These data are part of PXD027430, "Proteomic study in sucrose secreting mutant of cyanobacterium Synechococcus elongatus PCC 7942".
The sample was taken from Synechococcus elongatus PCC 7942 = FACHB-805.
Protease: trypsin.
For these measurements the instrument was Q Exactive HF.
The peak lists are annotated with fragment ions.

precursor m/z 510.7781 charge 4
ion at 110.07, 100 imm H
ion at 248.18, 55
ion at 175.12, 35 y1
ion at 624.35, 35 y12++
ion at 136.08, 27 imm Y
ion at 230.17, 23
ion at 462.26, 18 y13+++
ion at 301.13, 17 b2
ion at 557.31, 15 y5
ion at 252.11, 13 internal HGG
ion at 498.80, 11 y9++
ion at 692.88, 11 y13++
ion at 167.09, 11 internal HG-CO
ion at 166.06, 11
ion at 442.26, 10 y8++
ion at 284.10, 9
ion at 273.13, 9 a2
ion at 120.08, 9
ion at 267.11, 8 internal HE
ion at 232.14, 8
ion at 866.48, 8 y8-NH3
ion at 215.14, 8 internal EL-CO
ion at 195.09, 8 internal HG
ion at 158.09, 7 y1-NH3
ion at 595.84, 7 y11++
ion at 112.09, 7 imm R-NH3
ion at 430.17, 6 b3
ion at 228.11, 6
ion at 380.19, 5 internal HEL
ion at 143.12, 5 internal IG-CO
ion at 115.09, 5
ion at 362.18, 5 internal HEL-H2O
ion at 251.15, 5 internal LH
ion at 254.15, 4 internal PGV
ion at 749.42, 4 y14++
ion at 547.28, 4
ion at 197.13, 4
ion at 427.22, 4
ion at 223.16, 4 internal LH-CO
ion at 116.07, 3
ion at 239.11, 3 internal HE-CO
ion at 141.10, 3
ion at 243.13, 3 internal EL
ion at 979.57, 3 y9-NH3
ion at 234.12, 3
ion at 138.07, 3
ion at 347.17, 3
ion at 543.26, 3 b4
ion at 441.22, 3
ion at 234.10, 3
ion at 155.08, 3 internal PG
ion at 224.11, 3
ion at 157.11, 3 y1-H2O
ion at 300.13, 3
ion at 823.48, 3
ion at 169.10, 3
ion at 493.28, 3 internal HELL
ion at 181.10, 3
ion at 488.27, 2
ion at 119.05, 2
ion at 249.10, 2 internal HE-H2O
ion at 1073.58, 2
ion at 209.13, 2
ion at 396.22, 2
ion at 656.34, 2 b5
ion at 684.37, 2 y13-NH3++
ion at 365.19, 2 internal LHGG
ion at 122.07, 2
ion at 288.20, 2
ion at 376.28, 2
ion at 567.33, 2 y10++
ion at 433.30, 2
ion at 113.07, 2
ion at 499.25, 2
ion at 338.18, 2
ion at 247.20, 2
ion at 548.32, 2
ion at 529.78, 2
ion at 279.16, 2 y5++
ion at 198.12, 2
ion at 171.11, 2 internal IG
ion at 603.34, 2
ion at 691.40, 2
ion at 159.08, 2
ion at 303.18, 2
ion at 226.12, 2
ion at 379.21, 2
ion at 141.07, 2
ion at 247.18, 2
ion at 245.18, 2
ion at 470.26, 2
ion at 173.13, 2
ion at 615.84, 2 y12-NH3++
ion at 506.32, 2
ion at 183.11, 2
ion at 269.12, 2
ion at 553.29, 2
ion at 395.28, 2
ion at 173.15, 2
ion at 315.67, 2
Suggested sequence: YHELLHGGHIGLRPGVER [99%]
Modified residues: none; Theoretical neutral mass: 2039.0813 Da; Explained intensity: 65%; Cleavages seen: 11 of 17; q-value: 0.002; Measured neutral mass: 2039.083 Da